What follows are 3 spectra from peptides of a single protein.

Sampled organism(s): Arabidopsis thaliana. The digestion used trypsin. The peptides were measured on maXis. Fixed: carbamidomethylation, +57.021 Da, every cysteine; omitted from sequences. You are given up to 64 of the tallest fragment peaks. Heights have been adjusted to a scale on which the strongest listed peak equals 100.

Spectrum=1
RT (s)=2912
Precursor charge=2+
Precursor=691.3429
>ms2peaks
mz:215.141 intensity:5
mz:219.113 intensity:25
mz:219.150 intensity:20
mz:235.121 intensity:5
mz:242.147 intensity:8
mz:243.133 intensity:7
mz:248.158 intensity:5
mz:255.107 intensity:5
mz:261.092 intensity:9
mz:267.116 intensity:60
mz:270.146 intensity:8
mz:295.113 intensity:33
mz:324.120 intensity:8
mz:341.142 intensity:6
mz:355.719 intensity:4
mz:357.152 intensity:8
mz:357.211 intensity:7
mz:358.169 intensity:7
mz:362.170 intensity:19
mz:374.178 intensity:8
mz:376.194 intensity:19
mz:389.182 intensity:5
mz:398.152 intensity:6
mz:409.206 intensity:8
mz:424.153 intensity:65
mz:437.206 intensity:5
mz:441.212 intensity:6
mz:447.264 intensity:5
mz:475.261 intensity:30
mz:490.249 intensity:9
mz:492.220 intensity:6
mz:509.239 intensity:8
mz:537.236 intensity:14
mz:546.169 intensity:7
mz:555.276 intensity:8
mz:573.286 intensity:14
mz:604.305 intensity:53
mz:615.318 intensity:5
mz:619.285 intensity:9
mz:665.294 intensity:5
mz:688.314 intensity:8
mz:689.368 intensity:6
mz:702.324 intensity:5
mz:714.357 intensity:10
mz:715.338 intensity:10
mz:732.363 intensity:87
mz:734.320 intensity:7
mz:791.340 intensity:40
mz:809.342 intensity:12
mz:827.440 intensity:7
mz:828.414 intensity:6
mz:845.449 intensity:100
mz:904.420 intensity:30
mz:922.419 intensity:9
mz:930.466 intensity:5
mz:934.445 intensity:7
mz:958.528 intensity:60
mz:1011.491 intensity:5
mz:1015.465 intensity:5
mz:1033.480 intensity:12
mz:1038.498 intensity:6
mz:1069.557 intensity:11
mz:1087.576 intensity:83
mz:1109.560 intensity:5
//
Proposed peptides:
1. YMEILQEVSNR - 0.99
Assigned peaks:
215.141: internal-EI-CO
242.147: internal-LQ
243.133: internal-EI
261.092: internal-ME
267.116: a2
295.113: b2
358.169: y6-NH3^2
376.194: y3
424.153: b3
475.261: y4
509.239: a4
537.236: b4
604.305: y5
714.357: y6-H2O
715.338: y6-NH3
732.363: y6
827.440: y7-H2O
828.414: y7-NH3
845.449: y7
958.528: y8
1069.557: y9-H2O
1087.576: y9

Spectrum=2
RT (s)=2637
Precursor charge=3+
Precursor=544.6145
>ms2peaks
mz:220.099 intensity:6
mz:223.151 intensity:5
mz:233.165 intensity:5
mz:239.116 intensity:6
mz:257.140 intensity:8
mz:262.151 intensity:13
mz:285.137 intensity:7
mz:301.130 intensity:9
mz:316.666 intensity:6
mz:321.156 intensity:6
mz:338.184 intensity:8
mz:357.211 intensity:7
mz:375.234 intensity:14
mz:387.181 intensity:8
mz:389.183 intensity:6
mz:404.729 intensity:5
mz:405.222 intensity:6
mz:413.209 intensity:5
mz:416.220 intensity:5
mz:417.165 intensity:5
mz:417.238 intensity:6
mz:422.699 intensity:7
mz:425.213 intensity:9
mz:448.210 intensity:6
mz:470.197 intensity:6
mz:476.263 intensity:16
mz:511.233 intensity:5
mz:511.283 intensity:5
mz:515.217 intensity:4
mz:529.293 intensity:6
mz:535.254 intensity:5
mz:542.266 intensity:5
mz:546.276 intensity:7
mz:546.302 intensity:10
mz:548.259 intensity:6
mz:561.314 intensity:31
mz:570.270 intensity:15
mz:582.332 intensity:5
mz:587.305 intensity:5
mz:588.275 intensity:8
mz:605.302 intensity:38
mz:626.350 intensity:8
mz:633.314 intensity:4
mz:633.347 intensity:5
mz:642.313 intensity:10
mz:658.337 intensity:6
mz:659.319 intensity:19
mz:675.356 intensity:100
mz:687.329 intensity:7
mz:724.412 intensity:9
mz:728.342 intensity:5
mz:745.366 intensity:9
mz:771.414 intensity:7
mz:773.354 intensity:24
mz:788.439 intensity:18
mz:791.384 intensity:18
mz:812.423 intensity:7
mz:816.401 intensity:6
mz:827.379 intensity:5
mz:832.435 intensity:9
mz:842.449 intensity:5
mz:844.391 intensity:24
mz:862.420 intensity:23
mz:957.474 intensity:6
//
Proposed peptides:
1. THVSYANALNWISR - 0.99
Assigned peaks:
239.116: b2
262.151: y2
301.130: internal-NW
321.156: b6-H2O^2
338.184: b3
375.234: y3
387.181: b7^2
422.699: b8^2
425.213: b4
561.314: y4
570.270: b5-H2O
588.275: b5
659.319: b6
675.356: y5
745.366: a7
771.414: y6-NH3
773.354: b7
788.439: y6
816.401: a8
842.449: y7-NH3
844.391: b8
957.474: b9

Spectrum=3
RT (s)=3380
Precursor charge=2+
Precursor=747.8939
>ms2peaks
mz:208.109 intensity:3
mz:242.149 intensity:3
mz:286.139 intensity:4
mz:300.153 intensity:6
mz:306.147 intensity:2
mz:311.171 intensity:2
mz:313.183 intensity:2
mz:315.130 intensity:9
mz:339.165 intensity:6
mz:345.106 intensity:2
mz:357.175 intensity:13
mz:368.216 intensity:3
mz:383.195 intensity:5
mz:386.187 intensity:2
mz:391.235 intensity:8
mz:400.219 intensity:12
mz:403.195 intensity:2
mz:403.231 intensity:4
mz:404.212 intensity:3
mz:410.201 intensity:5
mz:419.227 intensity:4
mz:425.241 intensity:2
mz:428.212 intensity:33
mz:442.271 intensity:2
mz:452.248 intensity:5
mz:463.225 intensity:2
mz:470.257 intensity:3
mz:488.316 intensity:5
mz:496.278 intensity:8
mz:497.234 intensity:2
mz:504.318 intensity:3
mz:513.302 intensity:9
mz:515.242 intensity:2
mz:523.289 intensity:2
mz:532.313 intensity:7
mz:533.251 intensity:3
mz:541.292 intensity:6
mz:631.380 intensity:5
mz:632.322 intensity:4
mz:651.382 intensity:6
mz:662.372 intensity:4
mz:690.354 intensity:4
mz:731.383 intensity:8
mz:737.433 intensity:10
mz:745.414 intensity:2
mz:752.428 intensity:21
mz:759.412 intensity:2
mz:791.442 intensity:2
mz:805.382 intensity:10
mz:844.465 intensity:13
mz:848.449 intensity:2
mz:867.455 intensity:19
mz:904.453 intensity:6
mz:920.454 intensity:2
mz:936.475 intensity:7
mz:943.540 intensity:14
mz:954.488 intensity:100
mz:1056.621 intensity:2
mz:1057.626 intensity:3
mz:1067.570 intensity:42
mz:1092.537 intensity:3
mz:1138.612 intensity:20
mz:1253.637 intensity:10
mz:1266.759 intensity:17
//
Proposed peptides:
1. AGLDAISDTYSIIR - 0.99
Assigned peaks:
242.149: b3
286.139: internal-GLD
300.153: internal-LDA
339.165: b4-H2O
357.175: b4
400.219: a5
410.201: b5-H2O
428.212: b5
488.316: y4
513.302: a6
523.289: b6-H2O
541.292: b6
651.382: y5
752.428: y6
867.455: y7
936.475: y8-H2O
954.488: y8
1067.570: y9
1138.612: y10
1253.637: y11

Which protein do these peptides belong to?
DNA replication licensing factor MCM7 (MCM7, P43299).

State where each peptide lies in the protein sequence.
YMEILQEVSNR (29-39), AGLDAISDTYSIIR (648-661), THVSYANALNWISR (670-683).

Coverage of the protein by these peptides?
A total of 39 of 716 residues (5%).